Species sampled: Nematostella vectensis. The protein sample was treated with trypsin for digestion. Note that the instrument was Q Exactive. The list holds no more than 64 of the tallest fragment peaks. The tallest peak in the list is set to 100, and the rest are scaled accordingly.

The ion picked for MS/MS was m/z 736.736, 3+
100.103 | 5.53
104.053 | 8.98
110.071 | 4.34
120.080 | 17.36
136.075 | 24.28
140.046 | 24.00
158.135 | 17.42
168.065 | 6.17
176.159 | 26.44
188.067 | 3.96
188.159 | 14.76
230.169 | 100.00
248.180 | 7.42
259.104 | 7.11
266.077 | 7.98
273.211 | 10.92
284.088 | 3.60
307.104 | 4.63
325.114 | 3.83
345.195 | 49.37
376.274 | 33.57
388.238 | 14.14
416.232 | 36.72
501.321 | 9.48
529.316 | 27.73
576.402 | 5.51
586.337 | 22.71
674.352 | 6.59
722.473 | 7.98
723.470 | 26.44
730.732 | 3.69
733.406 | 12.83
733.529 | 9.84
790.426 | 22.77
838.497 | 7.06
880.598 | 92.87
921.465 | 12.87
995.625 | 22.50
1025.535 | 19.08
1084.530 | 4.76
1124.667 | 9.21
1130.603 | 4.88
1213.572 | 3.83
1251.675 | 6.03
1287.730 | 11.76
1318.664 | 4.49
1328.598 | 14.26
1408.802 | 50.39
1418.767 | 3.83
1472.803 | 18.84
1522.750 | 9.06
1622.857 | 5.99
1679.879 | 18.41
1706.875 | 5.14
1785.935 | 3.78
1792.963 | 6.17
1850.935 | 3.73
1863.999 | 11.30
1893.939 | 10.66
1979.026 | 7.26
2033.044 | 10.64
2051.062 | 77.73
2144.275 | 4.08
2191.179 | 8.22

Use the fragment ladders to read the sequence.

The precursor at m/z 736.736 with charge 3+ has a neutral mass of 2207.186 Da.

y ions: C-terminus first, starting mass water plus a proton (19.018):
y1 376.274: +357.256 = K(+229.16)
y2 733.529: +357.255 = K(+229.16)
y3 880.598: +147.069 = F
y4 995.625: +115.027 = D
y5 1124.667: +129.042 = E
y6 1287.730: +163.063 = Y
y7 1418.767: +131.037 = M
y9 1622.857: +204.090 = a gap, perhaps F + G
y10 1679.879: +57.022 = G
y11 1792.963: +113.084 = L/I
y12 1863.999: +71.036 = A
From the last y ion up to MH+: 344.19 = D with the terminal +229.16

b ions read from the N-terminal end; the starting point is a proton (1.007):
b1 345.195: +344.188 = D with the terminal +229.16
b2 416.232: +71.037 = A
b3 529.316: +113.084 = L/I
b4 586.337: +57.021 = G
b5 733.406: +147.069 = F
b6 790.426: +57.020 = G
b7 921.465: +131.039 = M
b8 1084.530: +163.065 = Y
b9 1213.572: +129.042 = E
b10 1328.598: +115.026 = D
Whole peptide (MH+, less water) minus the last b ion: 861.58 = a stretch of undetermined residues

Match: [TMT6plex]-DALGFGMYEDFK[TMT6plex]K[TMT6plex], calculated mass 2207.191 Da. Note that the steps do not separate L from I.

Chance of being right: 99%
Identified fragments:
* 376.274 = y1
* 733.529 = y2
* 880.598 = y3
* 995.625 = y4
* 1124.667 = y5
* 1287.730 = y6
* 1418.767 = y7
* 1622.857 = y9
* 1679.879 = y10
* 1792.963 = y11
* 1863.999 = y12
* 345.195 = b1
* 416.232 = b2
* 529.316 = b3
* 586.337 = b4
* 733.406 = b5
* 790.426 = b6
* 921.465 = b7
* 1084.530 = b8
* 1213.572 = b9
* 1328.598 = b10
* 388.238 = a2
* 501.321 = a3
* 730.732 = p-H2O+++
* 104.053 = M immonium
* 120.080 = F immonium
* 136.075 = Y immonium
* 230.169 = cleaved tag